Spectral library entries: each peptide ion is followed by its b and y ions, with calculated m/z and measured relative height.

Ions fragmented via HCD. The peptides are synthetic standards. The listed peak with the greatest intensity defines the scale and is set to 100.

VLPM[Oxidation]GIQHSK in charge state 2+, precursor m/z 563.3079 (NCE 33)
147.113; I=100 [y(1)]
213.160; I=21 [b(2)]
234.145; I=30 [y(2)]
310.213; I=50 [b(3)]
371.204; I=80 [y(3)]
499.262; I=53 [y(4)]
612.346; I=12 [y(5)]

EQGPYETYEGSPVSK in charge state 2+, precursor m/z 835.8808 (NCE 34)
147.113; I=14 [y(1)]
234.145; I=48 [y(2)]
258.108; I=13 [b(2)]
315.130; I=5 [b(3)]
333.213; I=5 [y(3)]
430.266; I=100 [y(4)]
517.298; I=17 [y(5)]
574.320; I=52 [y(6)]
575.246; I=2 [b(5)]
678.820; I=7 [y(12)++]
703.362; I=38 [y(7)]
704.289; I=1 [b(6)]
707.330; I=2 [y(13)++]
866.425; I=52 [y(8)]
967.473; I=85 [y(9)]
1096.516; I=52 [y(10)]
1259.579; I=22 [y(11)]
1356.632; I=17 [y(12)]
1413.653; I=35 [y(13)]

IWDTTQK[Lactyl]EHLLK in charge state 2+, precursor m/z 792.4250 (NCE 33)
147.113; I=23 [y(1)]
260.197; I=14 [y(2)]
300.171; I=36 [b(2)]
373.281; I=9 [y(3)]
415.198; I=18 [b(3)]
510.340; I=25 [y(4)]
585.330; I=5 [y(9)++]
639.382; I=11 [y(5)]
642.843; I=10 [y(10)++]
735.883; I=17 [y(11)++]
839.499; I=23 [y(6)]
967.557; I=15 [y(7)]
1068.605; I=27 [y(8)]
1074.510; I=3 [b(8)]
1169.652; I=31 [y(9)]
1211.569; I=9 [b(9)]
1284.679; I=100 [y(10)]
1324.653; I=5 [b(10)]
1470.759; I=11 [y(11)]

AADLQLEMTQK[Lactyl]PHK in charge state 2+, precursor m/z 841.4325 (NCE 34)
143.081; I=16 [b(2)]
147.113; I=19 [y(1)]
258.108; I=90 [b(3)]
284.172; I=16 [y(2)]
371.193; I=27 [b(4)]
381.224; I=100 [y(3)]
581.341; I=13 [y(4)]
709.399; I=14 [y(5)]
810.447; I=32 [y(6)]
941.487; I=35 [y(7)]
1070.530; I=49 [y(8)]
1183.614; I=50 [y(9)]
1311.673; I=22 [y(10)]